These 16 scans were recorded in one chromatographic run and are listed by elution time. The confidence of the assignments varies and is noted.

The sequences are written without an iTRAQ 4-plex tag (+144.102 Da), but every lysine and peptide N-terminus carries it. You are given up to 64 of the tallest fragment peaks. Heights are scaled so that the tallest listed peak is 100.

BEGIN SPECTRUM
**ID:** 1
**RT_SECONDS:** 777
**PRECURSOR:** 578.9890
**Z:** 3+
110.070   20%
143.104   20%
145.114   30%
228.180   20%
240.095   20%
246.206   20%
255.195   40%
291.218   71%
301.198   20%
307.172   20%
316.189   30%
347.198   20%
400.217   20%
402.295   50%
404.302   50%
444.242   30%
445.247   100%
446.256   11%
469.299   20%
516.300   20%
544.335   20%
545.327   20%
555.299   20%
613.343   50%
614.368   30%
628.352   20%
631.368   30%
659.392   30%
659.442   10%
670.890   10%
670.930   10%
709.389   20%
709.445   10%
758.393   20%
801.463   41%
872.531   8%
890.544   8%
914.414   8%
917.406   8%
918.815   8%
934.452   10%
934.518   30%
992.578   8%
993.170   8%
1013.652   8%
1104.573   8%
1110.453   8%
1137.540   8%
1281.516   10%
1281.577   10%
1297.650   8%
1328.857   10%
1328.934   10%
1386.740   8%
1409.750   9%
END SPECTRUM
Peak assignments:
291.218 y1 +K
404.302 y2 +I
934.518 y7
1104.573 y9 +LG
445.247 b3 +VSN
544.335 b4 +V
631.368 b5 +S
801.463 b7 +LG
872.531 b8 +A
758.393 y5-H2O
1386.740 y12-H2O
613.343 b5-H2O
145.114 tag ion
446.256 b3 isotope
Call: VSNVSLGASEQDIK - good
PTMs: only the fixed ones; Molecular formula: C68[13C]6H127N19[15N]2O26; Bonds covered: 7 of 13; Order taken from the database: V1-N3, L6-G7, S9-D12

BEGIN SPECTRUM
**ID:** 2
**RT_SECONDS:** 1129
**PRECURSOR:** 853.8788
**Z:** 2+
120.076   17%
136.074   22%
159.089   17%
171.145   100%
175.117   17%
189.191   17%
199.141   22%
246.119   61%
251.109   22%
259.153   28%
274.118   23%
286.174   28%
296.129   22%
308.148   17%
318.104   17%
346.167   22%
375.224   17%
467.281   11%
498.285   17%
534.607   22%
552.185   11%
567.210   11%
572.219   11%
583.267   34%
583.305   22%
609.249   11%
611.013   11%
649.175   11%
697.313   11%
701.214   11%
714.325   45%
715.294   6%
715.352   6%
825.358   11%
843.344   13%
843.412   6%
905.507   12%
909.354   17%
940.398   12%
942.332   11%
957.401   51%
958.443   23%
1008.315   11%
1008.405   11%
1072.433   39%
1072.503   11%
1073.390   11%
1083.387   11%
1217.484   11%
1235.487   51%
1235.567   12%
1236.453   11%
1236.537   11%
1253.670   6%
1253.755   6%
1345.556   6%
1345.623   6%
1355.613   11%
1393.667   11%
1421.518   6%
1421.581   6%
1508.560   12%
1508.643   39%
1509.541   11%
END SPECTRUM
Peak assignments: no ion series assigned
Call: no confident match

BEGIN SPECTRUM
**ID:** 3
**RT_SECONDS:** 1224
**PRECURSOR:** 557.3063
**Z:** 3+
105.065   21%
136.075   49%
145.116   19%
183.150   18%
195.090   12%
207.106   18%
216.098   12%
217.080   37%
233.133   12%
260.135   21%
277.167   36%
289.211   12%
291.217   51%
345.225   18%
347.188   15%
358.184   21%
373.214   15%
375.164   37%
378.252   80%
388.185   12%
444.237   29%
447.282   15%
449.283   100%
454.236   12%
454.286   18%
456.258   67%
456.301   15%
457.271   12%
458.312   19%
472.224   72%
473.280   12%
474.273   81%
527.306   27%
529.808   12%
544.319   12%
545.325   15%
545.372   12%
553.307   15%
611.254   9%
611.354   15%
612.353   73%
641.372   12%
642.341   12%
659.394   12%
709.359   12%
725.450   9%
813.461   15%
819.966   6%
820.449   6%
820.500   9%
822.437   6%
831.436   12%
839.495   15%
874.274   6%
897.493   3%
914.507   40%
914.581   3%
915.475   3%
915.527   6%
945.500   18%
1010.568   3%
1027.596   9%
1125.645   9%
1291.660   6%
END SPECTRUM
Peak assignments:
291.217 y1 +K
378.252 y2 +S
449.283 y3 +A
612.353 y4 +Y
725.450 y5 +I
839.495 y6 +N
260.135 b1 +D
373.214 b2 +L
474.273 b3 +T
831.436 b6 +PPY
945.500 b7 +N
822.437 y6-NH3
456.258 b3-H2O
553.307 b4-H2O
813.461 b6-H2O
345.225 a2
358.184 internal PPY
375.164 internal PYN
472.224 internal PPYN
136.075 imm(Y)
Call: DLTPPYNIYASK - firm
PTMs: only the fixed ones; Molecular formula: C72[13C]6H120N16[15N]2O22; Bonds covered: 9 of 11; Order taken from the database: P4-Y6

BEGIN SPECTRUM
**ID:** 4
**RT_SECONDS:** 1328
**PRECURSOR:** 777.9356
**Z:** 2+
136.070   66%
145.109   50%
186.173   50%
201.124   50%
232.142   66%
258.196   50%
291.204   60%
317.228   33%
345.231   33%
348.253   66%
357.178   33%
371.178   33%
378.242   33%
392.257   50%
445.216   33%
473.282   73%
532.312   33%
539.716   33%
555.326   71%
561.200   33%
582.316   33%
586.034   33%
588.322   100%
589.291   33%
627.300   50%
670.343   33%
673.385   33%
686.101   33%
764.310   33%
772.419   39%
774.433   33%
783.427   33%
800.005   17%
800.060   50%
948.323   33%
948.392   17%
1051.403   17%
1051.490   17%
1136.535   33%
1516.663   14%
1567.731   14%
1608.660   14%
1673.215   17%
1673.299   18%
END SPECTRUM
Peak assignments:
291.204 y1 +K
392.257 y2 +T
555.326 y3 +Y
670.343 y4 +D
783.427 y5 +I
232.142 b1 +S
345.231 b2 +L
473.282 b4 +GA
588.322 b5 +D
772.419 b7 +LA
317.228 a2
357.178 internal LGAD
145.109 tag ion
Call: SLGADLAIDYTK - firm
PTMs: only the fixed ones; Molecular formula: C64[13C]6H115N15[15N]2O22; Bonds covered: 9 of 11; Order taken from the database: G3-A4, L6-A7

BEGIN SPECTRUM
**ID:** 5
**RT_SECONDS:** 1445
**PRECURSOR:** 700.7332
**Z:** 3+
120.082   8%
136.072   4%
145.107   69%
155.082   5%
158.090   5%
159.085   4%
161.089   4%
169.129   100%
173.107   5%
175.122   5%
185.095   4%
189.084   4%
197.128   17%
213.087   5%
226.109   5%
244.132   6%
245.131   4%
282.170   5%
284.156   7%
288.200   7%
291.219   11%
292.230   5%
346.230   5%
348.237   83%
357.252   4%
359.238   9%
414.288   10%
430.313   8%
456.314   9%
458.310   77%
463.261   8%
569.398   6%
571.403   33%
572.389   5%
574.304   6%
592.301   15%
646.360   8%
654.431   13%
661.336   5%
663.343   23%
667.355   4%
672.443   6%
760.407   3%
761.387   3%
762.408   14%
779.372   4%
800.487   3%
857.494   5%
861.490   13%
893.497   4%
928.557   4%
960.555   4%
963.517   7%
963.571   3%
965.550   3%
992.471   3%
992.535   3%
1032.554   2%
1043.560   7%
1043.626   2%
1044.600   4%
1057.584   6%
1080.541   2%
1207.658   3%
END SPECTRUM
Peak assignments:
291.219 y1 +K
348.237 y2 +G
463.261 y3 +D
592.301 y4 +E
663.343 y5 +A
762.408 y6 +V
861.490 y7 +V
960.555 y8 +V
1057.584 y9 +P
359.238 b2 +IT
458.310 b3 +V
571.403 b4 +I
672.443 b5 +T
800.487 b6 +Q
857.494 b7 +G
928.557 b8 +A
1043.560 b9 +D
574.304 y4-H2O
654.431 b5-H2O
430.313 a3
185.095 internal DP-CO
197.128 internal PV
213.087 internal DP
145.107 tag ion
Call: ITVITQGADPVVVAEDGK - firm
PTMs: only the fixed ones; Molecular formula: C87[13C]6H158N22[15N]2O30; Bonds covered: 16 of 17; Order taken from the database: I1-T2

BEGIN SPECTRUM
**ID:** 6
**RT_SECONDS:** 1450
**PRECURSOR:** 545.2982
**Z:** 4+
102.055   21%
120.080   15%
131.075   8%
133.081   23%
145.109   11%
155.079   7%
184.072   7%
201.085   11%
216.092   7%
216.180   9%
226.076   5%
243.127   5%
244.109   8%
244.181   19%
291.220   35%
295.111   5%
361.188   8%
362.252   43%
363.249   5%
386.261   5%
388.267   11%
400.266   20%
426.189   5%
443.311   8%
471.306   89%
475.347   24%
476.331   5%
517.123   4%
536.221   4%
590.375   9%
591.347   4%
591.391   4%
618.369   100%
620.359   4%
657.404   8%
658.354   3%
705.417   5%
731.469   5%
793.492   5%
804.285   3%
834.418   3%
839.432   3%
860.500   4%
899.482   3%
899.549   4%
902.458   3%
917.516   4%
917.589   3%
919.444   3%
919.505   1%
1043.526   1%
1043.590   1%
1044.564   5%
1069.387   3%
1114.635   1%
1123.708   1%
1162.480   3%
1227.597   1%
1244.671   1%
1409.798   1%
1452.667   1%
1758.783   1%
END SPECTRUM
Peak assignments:
291.220 y1 +K
362.252 y2 +A
475.347 y3 +I
244.181 b1 +V
400.266 b3 +VG
471.306 b4 +A
618.369 b5 +F
731.469 b6 +L
860.500 b7 +E
917.516 b8 +G
657.404 y5-NH3
1244.671 y11-NH3
899.482 b8-H2O
1043.590 b10-H2O
1114.635 b11-H2O
216.180 a1
443.311 a4
590.375 a5
201.085 internal AE
102.055 imm(E)
120.080 imm(F)
145.109 tag ion
Call: VVGAFLEGGSAEENQAIAK - firm
PTMs: only the fixed ones; Molecular formula: C90[13C]6H156N24[15N]2O31; Bonds covered: 10 of 18; Order taken from the database: V2-G3, G9-A16

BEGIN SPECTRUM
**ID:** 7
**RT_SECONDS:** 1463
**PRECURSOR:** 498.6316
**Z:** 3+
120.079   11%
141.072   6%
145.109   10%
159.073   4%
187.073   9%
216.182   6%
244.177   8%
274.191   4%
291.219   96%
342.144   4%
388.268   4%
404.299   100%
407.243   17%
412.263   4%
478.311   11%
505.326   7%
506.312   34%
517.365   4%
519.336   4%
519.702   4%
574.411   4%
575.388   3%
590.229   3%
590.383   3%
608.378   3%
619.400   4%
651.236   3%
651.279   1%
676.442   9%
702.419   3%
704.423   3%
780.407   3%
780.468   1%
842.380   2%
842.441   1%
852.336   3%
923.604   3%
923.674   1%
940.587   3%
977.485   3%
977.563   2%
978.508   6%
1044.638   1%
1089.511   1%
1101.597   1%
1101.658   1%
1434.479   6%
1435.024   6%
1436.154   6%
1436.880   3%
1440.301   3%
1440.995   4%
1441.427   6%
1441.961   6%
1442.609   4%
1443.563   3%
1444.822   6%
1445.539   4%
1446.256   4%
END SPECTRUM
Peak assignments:
291.219 y1 +K
404.299 y2 +L
517.365 y3 +I
574.411 y4 +G
244.177 b1 +V
407.243 b2 +Y
506.312 b3 +V
619.400 b4 +I
676.442 b5 +G
977.485 b8 +EDG
274.191 y1-NH3
216.182 a1
478.311 a3
187.073 internal GE
145.109 tag ion
Call: VYVIGEDGILK - firm
PTMs: only the fixed ones; Molecular formula: C64[13C]6H116N14[15N]2O19; Bonds covered: 9 of 10; Order taken from the database: E6-D7

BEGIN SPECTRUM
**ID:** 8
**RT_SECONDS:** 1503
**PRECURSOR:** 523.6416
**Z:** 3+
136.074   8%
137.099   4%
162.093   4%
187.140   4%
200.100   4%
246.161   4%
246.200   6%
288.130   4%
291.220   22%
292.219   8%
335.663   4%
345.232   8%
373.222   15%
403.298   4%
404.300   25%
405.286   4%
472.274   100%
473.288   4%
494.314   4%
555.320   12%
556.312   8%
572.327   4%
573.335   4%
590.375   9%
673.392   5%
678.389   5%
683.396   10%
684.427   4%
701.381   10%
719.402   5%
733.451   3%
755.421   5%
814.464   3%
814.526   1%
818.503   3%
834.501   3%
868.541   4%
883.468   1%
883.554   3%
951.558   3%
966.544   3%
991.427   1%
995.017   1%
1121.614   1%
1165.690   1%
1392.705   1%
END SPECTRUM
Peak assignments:
291.220 y1 +K
404.300 y2 +L
755.421 y5 +STY
868.541 y6 +I
373.222 b2 +EV
472.274 b3 +V
573.335 b4 +T
701.381 b5 +Q
814.464 b6 +I
555.320 b4-H2O
683.396 b5-H2O
883.468 b7-H2O
246.161 a1
345.232 a2
673.392 a5
136.074 imm(Y)
292.219 y1 isotope
Call: EVVTQISTYLK - firm
PTMs: only the fixed ones; Molecular formula: C66[13C]6H121N15[15N]2O21; Bonds covered: 7 of 10; Order taken from the database: E1-V2, S7-Y9

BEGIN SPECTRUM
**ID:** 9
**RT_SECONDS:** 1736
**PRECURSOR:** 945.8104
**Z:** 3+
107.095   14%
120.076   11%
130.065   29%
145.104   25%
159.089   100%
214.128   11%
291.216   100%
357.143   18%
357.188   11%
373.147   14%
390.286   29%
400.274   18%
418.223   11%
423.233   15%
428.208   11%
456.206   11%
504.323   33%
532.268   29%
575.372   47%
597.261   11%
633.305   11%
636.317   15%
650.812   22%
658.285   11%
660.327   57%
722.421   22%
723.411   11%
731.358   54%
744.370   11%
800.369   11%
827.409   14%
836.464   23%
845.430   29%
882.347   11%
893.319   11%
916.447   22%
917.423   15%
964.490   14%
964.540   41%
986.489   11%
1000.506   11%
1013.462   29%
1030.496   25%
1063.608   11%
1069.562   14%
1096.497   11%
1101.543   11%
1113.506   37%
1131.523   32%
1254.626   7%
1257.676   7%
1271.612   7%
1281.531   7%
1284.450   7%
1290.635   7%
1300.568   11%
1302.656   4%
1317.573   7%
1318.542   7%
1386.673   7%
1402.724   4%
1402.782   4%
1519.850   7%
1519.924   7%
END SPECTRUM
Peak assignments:
291.216 y1 +K
390.286 y2 +V
504.323 y3 +N
575.372 y4 +A
722.421 y5 +F
836.464 y6 +N
964.540 y7 +Q
1063.608 y8 +V
418.223 b3 +MAA
532.268 b4 +N
660.327 b5 +Q
731.358 b6 +A
845.430 b7 +N
916.447 b8 +A
1030.496 b9 +N
1131.523 b10 +T
1317.573 b11 +W
1402.724 y11-NH3
1271.612 y22-H2O++
827.409 b7-H2O
1013.462 b9-NH3
1113.506 b10-H2O
1300.568 b11-NH3
159.089 imm(W)
Call: MAANQANANTWVQNNVQNFANVK - firm
PTMs: only the fixed ones; Molecular formula: C116[13C]6H191N37[15N]2O37S; Bonds covered: 17 of 22; Order taken from the database: M1-A3, V12-N15

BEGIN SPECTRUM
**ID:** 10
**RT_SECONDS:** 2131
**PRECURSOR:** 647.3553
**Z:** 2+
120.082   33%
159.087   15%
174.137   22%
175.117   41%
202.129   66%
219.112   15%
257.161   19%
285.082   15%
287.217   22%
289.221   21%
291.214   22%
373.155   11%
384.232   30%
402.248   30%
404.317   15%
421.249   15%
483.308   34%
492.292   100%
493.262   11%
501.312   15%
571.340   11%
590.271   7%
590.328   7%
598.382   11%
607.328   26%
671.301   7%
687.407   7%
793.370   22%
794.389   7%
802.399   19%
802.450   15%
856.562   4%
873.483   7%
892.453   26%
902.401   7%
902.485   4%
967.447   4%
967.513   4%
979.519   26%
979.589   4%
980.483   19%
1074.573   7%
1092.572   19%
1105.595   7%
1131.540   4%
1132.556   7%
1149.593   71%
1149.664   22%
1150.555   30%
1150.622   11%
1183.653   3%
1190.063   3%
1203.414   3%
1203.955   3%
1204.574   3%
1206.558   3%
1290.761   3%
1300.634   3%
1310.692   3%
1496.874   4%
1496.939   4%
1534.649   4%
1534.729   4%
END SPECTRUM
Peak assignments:
175.117 y1 +R
421.249 y3 +FV
492.292 y4 +A
607.328 y5 +D
793.370 y6 +W
892.453 y7 +V
979.519 y8 +S
1092.572 y9 +L
202.129 b1 +G
402.248 b3 +LS
501.312 b4 +V
687.407 b5 +W
802.399 b6 +D
873.483 b7 +A
257.161 y2-NH3
590.271 y5-NH3
1074.573 y9-H2O
384.232 b3-H2O
483.308 b4-H2O
174.137 a1
287.217 a2
219.112 internal AF
120.082 imm(F)
Call: GLSVWDAFVR - firm
PTMs: only the fixed ones; Molecular formula: C58[13C]3H92N15[15N]O15; Bonds covered: 8 of 9; Order taken from the database: F8-V9

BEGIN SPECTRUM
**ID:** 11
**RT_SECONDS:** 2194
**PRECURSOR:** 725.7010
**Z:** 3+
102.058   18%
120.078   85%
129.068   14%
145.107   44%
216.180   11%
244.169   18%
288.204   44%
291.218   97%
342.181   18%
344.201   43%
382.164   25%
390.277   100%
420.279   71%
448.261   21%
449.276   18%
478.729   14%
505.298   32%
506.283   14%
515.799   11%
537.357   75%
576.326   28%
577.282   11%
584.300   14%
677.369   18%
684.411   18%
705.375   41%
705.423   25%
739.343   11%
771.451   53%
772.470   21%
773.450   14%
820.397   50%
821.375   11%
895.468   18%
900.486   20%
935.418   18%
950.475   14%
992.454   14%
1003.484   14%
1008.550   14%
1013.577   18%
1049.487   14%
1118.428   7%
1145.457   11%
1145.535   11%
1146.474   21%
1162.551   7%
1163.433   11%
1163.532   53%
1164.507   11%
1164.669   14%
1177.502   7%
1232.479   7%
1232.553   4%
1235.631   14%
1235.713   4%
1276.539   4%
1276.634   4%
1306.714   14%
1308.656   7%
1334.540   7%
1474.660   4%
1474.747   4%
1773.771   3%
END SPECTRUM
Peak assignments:
291.218 y1 +K
390.277 y2 +V
537.357 y3 +F
684.411 y4 +F
771.451 y5 +S
900.486 y6 +E
1013.577 y7 +L
244.169 b1 +V
448.261 b3 +GF
505.298 b4 +G
576.326 b5 +A
705.375 b6 +E
820.397 b7 +D
1162.551 b11
584.300 y9-NH3++
1145.535 b11-NH3
1474.660 b14-NH3
216.180 a1
420.279 a3
677.369 a6
129.068 internal GA
342.181 internal GGNL
102.058 imm(E)
120.078 imm(F)
145.107 tag ion
Call: VGFGAEDNGGNLESFFVK - firm
PTMs: only the fixed ones; Molecular formula: C93[13C]6H147N23[15N]2O30; Bonds covered: 13 of 17; Order taken from the database: G2-F3, N8-N11

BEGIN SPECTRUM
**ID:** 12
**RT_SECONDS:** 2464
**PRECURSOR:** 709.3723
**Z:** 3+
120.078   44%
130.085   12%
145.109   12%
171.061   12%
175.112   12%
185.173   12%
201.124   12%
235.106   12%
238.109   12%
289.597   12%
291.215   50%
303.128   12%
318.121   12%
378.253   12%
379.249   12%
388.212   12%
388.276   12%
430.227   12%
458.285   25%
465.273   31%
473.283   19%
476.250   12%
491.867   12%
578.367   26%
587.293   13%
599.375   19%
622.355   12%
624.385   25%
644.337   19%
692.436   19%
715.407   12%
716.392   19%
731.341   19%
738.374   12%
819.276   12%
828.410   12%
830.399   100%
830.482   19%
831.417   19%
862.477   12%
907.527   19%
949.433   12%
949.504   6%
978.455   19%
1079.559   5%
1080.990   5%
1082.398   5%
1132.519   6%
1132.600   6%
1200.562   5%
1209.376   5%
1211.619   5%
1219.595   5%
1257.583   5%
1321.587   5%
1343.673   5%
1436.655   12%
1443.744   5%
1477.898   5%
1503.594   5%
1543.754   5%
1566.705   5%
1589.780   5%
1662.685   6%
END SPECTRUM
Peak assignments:
291.215 y1 +K
378.253 y2 +S
465.273 y3 +S
578.367 y4 +L
907.527 y7 +TDI
458.285 b3 +AIE
587.293 b4 +E
644.337 b5 +G
830.399 b7 +AD
1219.595 b10 +FIE
1132.600 y9-NH3
120.078 imm(F)
145.109 tag ion
Call: AIEEGADFIETDILSSK - firm
PTMs: only the fixed ones; Molecular formula: C88[13C]6H152N20[15N]2O33; Bonds covered: 9 of 16; Order taken from the database: A1-E3, A6-D7, F8-E10, T11-I13

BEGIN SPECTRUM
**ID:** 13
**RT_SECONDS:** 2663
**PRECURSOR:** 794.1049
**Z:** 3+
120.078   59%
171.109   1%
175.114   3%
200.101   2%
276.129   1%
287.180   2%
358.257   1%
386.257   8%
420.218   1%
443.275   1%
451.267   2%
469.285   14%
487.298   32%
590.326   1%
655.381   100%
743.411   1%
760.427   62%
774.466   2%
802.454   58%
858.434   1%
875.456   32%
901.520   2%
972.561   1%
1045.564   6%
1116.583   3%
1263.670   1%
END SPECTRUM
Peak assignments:
802.454 y8
901.520 y9 +V
451.267 y9++
972.561 y10 +A
420.218 b3 +MSG
Call: MSGGGLKSMLASAVVAGVTEAR - tentative

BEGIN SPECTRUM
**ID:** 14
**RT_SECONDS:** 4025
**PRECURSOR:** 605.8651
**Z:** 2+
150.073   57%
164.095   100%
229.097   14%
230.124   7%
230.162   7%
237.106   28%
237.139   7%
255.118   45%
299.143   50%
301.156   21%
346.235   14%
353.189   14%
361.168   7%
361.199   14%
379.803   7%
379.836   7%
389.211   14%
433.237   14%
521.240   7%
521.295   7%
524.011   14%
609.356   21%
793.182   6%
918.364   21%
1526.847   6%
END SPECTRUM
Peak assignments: no ion series assigned
Call: unknown

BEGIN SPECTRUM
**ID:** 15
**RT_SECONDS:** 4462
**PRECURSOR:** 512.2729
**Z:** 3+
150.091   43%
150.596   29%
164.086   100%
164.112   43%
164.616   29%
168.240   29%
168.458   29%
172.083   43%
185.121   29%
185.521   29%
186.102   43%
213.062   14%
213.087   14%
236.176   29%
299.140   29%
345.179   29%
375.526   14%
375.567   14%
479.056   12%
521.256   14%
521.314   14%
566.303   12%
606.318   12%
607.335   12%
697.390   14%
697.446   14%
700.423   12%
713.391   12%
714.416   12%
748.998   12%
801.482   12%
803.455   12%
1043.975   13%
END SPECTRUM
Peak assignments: no ion series assigned
Call: unidentified

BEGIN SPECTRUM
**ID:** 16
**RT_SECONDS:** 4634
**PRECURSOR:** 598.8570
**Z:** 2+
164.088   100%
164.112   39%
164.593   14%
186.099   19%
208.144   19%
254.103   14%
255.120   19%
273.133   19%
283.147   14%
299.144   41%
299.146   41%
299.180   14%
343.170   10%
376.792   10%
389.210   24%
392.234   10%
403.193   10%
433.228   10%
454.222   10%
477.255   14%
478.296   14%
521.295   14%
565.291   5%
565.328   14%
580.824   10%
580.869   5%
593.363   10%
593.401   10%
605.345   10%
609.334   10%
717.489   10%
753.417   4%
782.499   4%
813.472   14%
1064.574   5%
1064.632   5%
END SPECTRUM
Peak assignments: no ion series assigned
Call: unassigned

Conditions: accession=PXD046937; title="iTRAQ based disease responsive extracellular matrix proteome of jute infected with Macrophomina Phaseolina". Organism(s): Corchorus olitorius. The study asks how the extracellular matrix (cell wall) proteome of jute seedlings changes over time after infection with the stem rot fungus Macrophomina phaseolina. An uninfected control and samples taken at 24, 48 and 96 hours post infection were labelled with iTRAQ 4-plex, pooled, split by SCX into eight fractions and analysed by LC-MS/MS, with four biological replicates described. Proteins were proteolysed with trypsin. Instrument for these spectra: TripleTOF 6600.